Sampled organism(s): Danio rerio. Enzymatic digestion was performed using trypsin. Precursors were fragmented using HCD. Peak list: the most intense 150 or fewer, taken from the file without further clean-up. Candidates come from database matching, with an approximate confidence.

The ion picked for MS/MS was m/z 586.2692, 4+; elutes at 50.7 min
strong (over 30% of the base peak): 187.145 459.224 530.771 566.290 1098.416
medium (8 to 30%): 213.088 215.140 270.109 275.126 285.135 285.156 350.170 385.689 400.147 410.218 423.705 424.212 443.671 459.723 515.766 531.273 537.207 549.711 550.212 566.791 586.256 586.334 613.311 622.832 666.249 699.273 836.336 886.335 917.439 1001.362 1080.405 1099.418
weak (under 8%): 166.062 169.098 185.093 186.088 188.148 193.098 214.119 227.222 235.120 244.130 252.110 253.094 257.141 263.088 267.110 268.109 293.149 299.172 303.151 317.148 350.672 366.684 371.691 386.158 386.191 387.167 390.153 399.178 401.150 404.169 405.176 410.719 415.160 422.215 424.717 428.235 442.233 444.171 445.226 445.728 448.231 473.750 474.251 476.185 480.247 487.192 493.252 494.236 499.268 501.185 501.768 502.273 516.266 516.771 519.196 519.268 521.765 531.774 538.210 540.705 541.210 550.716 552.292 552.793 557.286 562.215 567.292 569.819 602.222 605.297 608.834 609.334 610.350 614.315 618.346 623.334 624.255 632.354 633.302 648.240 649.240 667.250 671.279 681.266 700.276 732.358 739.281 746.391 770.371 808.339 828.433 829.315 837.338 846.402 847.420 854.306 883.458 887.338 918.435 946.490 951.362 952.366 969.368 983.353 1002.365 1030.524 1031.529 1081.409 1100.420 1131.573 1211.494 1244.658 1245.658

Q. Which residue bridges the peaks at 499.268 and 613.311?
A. The spacing comes out at 114.043. That corresponds to asparagine (N), residue mass 114.043.

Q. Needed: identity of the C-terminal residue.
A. The residue is glutamate (E).

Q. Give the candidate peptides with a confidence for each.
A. TLFHNPHVNALPDGYEHHDE
Certainty: 99%

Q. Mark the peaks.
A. 185.093 (int(PD-CO)) | 186.088 (int(NA)) | 187.145 (a(2)) | 188.148 (a(2) 13C) | 213.088 (int(PD)) | 214.119 (int(VN)) | 215.140 (b(2)) | 235.120 (int(PH)) | 252.110 (int(HN)) | 253.094 (int(HD)) | 257.141 (int(FH-CO)) | 263.088 (y(2)) | 267.110 (int(EH)) | 270.109 (int(PDG)) | 275.126 (int(HH)) | 285.135 (int(FH)) | 285.156 (int(VNA)) | 299.172 (int(NAL)) | 386.158 (int(EHH-H2O)) | 390.153 (int(HHD)) | 399.178 (int(FHN)) | 400.147 (y(3)) | 401.150 (y(3) 13C) | 404.169 (int(EHH)) | 415.160 (y(6)²⁺) | 422.215 (int(HVNA)) | 424.212 (b(7)²⁺) | 424.717 (b(7)²⁺ 13C) | 443.671 (y(7)²⁺) | 444.171 (y(7)²⁺ 13C) | 448.231 (int(NPHV)) | 473.750 (b(8)²⁺) | 474.251 (b(8)²⁺ 13C) | 487.192 (int(GYEH)) | 499.268 (b(4)) | 501.185 (y(8)²⁺) | 519.196 (y(4)-H2O) | 519.268 (int(PHVNA)) | 521.765 (b(9)-H2O²⁺) | 530.771 (b(9)²⁺) | 531.273 (b(9)²⁺ 13C) | 531.774 (b(9)²⁺ 13C2) | 537.207 (y(4)) | 538.210 (y(4) 13C) | 540.705 (y(9)-H2O²⁺) | 541.210 (y(9)-H2O²⁺ 13C) | 549.711 (y(9)²⁺) | 550.212 (y(9)²⁺ 13C) | 550.716 (y(9)²⁺ 13C2) | 557.286 (b(10)-H2O²⁺) | 562.215 (int(PDGYE)) | 566.290 (b(10)²⁺) | 566.791 (b(10)²⁺ 13C) | 567.292 (b(10)²⁺ 13C2) | 613.311 (b(5)) | 614.315 (b(5) 13C) | 622.832 (b(11)²⁺) | 623.334 (b(11)²⁺ 13C) | 632.354 (int(PHVNAL)) | 648.240 (y(5)-H2O) | 649.240 (y(5)-H2O 13C) | 666.249 (y(5)) | 667.250 (y(5) 13C) | 699.273 (int(PDGYEH)) | 700.276 (int(PDGYEH) 13C) | 808.339 (y(14)-NH3²⁺) | 829.315 (y(6)) | 847.420 (b(7)) | 886.335 (y(7)) | 887.338 (y(7) 13C) | 946.490 (b(8)) | 983.353 (y(8)-H2O) | 1001.362 (y(8)) | 1002.365 (y(8) 13C) | 1080.405 (y(9)-H2O) | 1081.409 (y(9)-H2O 13C) | 1098.416 (y(9)) | 1099.418 (y(9) 13C) | 1100.420 (y(9) 13C2) | 1131.573 (b(10)) | 1211.494 (y(10)) | 1244.658 (b(11)) | 1245.658 (b(11) 13C)